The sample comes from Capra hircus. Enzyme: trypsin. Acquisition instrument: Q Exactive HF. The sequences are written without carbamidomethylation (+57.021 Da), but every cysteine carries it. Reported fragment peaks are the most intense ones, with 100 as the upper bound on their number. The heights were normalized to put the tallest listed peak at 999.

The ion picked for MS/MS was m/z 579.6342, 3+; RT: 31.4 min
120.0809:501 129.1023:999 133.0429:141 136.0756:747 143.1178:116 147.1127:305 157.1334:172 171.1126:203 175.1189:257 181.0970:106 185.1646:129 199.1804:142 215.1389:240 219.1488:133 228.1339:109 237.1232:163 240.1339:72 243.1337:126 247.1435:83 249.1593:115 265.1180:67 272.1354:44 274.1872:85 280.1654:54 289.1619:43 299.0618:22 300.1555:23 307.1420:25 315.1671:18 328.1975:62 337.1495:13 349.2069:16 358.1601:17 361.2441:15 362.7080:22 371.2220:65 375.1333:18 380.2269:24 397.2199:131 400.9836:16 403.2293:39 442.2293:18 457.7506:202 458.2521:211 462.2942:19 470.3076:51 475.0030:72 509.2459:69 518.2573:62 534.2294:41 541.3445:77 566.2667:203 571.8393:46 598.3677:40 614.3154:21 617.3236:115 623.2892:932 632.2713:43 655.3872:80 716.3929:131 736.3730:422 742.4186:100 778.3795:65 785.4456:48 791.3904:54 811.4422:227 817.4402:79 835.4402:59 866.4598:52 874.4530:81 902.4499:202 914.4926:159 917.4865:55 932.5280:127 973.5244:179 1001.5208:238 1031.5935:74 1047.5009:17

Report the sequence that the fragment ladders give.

Neutral mass 1735.881 Da (precursor m/z 579.6342, 3+).

The y ladder begins at 19.018 (water plus a proton) and is read from the C-terminus:
y1 175.1189: +156.1011 = R
y 289.1619: +114.0430 = perhaps N, or G + G
y 509.2459: +220.0840 = possibly G + Y (order not shown)
y 566.2667: +57.0208 = G
y 623.2892: +57.0225 = G
y 736.3730: +113.0838 = L/I
y 835.4402: +99.0672 = V
Whole peptide (MH+) minus the last y ion: 901.45 = a gap, not read here

The b-ion series, read from the N-terminus, with a start of 1.007 (one proton):
b 470.3076: +469.3003 = a gap, not read here
b 541.3445: +71.0369 = A
b 598.3677: +57.0232 = G
b 655.3872: +57.0195 = G
b 742.4186: +87.0314 = S
b 902.4499: +160.0313 = C(+57.02)
b 1001.5208: +99.0709 = V

The steps fix {469.3003}AGGSCVLGG{220.0840}{114.0430}R, where a mass stands for residues that they leave open. I and L are not distinguished.

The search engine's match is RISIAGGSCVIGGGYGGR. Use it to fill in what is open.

Gap 469.3003 -> RISI (469.301)
Gap 220.0840 -> GY (220.085)
Gap 114.0430 -> GG (114.043)
The whole peptide comes to 1735.879 Da, against 1735.881 measured.

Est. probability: 99%
Ion assignments: y1+ 175.1189, y3+ 289.1619, y5+ 509.2459, y6+ 566.2667, y7+ 623.2892, y8+ 736.3730, y9+ 835.4402, b4+ 470.3076, b5+ 541.3445, b6+ 598.3677, b7+ 655.3872, b7++ 328.1975, b8+ 742.4186, b9+ 902.4499, b10+ 1001.5208, y3-NH3+ 272.1354, b8-H2O++ 362.7080, a9+ 874.4530, a10+ 973.5244, internal IGG 228.1339, immonium C(cam) 133.0429, immonium Y 136.0756